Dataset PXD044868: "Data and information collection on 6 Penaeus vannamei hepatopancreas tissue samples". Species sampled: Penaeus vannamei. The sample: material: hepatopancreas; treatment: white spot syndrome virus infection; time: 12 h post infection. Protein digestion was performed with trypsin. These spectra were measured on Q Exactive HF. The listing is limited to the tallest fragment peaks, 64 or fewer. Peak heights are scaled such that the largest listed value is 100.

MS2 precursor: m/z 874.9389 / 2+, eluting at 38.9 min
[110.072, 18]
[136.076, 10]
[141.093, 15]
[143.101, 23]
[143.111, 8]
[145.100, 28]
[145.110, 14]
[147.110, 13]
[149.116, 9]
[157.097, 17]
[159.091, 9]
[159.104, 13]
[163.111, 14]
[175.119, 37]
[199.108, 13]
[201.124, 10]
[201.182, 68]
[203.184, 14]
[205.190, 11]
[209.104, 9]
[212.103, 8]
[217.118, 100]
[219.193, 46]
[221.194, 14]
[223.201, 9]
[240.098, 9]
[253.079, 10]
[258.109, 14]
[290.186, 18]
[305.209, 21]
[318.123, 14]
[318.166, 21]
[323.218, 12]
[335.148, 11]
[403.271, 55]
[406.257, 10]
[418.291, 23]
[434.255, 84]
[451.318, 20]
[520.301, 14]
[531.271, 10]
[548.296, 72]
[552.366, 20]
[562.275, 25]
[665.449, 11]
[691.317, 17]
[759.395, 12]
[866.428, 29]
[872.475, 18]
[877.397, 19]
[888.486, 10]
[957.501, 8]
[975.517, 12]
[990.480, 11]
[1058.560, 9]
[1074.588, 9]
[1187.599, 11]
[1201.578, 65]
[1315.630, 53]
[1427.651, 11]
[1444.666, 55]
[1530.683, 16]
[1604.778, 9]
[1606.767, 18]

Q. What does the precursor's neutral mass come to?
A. 1747.863 Da, which is the difference m/z − 1.00728 multiplied by 2.

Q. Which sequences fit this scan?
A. (itraq8)-ENPNLWEQVC(cam)R
Estimated confidence: confident, 99%

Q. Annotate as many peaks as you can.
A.
159.091  W immonium
175.119  y(1)+
318.123  y(2)-NH3+
335.148  y(2)+
406.257  a(1)+
434.255  b(1)+
520.301  a(2)+
531.271  b(2)-NH3+
548.296  b(2)+
562.275  y(4)+
691.317  y(5)+
759.395  b(4)+
866.428  prec-NH3++
872.475  b(5)+
877.397  y(6)+
990.480  y(7)+
1058.560  b(6)+
1187.599  b(7)+
1201.578  y(9)+
1315.630  y(10)+

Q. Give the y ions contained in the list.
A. y1, y2, y4, y5, y6, y7, y9 and y10.

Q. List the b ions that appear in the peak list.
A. b1, b2, b4, b5, b6 and b7.

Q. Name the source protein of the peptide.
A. Translational activator GCN1 (C7M84_016804, A0A423SM26), residues 555 to 565.

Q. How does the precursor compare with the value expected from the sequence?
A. Using the theoretical m/z of 874.9382, one obtains an error of +0.8 ppm.